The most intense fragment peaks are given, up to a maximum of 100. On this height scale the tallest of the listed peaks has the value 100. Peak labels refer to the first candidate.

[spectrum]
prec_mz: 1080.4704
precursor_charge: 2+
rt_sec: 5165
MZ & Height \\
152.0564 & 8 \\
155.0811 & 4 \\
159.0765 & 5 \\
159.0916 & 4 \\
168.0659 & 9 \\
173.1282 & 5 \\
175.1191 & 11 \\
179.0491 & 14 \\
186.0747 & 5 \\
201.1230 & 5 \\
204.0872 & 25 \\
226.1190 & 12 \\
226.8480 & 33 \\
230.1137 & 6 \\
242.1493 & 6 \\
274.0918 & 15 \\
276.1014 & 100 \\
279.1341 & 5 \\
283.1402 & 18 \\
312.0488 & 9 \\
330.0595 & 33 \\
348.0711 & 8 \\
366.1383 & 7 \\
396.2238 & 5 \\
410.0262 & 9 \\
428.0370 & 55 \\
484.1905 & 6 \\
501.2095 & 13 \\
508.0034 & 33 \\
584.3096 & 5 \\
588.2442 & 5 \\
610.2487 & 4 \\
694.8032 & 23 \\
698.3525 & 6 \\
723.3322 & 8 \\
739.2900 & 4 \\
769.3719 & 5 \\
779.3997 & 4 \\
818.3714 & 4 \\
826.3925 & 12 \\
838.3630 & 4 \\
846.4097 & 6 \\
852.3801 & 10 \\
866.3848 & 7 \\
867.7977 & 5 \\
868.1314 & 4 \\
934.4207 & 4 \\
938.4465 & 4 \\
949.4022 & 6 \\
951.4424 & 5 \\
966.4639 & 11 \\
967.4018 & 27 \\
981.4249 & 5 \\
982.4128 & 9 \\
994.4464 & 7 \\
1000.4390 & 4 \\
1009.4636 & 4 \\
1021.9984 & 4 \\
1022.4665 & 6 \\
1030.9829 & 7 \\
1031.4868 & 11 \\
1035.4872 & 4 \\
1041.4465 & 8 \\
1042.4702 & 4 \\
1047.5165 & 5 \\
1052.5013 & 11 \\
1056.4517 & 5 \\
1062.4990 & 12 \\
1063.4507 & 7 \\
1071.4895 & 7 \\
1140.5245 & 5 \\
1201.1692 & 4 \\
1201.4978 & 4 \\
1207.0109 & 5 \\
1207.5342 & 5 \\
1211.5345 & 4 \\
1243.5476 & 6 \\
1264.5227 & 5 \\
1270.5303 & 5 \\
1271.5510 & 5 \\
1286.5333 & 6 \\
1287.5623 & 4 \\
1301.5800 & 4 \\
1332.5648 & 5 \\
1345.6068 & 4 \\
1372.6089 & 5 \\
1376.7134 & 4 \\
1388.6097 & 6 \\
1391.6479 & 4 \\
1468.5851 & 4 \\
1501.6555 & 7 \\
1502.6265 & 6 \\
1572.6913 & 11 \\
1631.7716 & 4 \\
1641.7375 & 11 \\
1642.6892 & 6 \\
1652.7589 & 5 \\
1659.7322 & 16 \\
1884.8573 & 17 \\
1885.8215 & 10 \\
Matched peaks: y_2 276.10, b_16 1884.86, b_14 1659.73, y_1 179.05, y_4 501.21, b_9-H2O 1062.50, b_14-H2O 1641.74, b_13 1572.69, b_8 966.46, b_12 1501.66, y_4-NH3 484.19, b_14-NH3 1642.69, b_6 698.35, b_11 1372.61, y_5 588.24, W immonium 159.09, b_16-NH3 2+ 934.42
Proposed peptide: GNWQLVMHNYEEASPQPC(+57.02) (99%)
Formula: C93H134N26O30S2 | Mass error: +2.9 ppm | Cleavage: one end was not made by the enzyme | Residues the ladder does not order: G1-V6, M7-H8, N9-E11, P15-Q16

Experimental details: The specimen is from Escherichia coli. Conditions of this sample: material: cells. Digestion: trypsin. Fragmentation = HCD.